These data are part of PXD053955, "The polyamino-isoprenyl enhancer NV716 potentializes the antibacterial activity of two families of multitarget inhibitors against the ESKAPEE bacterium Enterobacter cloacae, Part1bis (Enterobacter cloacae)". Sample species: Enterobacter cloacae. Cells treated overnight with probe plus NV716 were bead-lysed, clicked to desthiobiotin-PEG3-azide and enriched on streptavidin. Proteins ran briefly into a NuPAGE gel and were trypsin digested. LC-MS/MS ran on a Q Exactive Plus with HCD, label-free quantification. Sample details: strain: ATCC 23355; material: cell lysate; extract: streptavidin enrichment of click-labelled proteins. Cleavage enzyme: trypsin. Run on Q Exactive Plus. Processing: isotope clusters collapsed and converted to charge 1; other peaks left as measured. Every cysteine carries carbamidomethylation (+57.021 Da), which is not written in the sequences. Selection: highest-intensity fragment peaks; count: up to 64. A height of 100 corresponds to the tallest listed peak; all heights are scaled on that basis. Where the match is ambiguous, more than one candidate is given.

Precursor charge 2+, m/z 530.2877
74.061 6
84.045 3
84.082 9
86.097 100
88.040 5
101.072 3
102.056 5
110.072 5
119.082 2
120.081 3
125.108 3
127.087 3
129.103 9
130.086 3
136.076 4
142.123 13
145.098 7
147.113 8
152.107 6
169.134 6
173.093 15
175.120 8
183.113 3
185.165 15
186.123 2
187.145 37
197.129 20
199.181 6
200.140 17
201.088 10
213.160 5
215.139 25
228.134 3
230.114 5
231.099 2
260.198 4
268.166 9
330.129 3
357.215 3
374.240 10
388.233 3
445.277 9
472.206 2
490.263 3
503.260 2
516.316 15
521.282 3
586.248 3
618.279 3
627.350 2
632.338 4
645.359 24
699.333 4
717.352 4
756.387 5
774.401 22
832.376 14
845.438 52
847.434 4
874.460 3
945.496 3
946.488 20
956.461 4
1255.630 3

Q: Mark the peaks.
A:
* 74.061 = imm(T)
* 84.045 = imm(E-H2O)
* 84.082 = imm(K-NH3)
* 86.097 = imm(L/I)
* 102.056 = imm(E)
* 129.103 = y1-H2O
* 130.086 = y1-NH3
* 145.098 = internal TA-CO
* 147.113 = y1
* 173.093 = internal TA
* 187.145 = a2
* 197.129 = b2-H2O
* 200.140 = internal NI-CO
* 201.088 = internal AE
* 215.139 = b2
* 228.134 = internal NI
* 260.198 = y2
* 268.166 = b3-H2O
* 330.129 = internal AEE
* 357.215 = y3-NH3
* 374.240 = y3
* 445.277 = y4
* 516.316 = y5
* 521.282 = precursor-H2O^2
* 627.350 = y6-H2O
* 645.359 = y6
* 756.387 = y7-H2O
* 774.401 = y7
* 845.438 = y8
* 946.488 = y9

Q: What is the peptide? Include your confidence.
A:
1) LTAEEAANIK (prob. 0.99)

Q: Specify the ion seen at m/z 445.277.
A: The signal at m/z 445.277 is annotated y4: the last 4 residues (ANIK), charge 1+.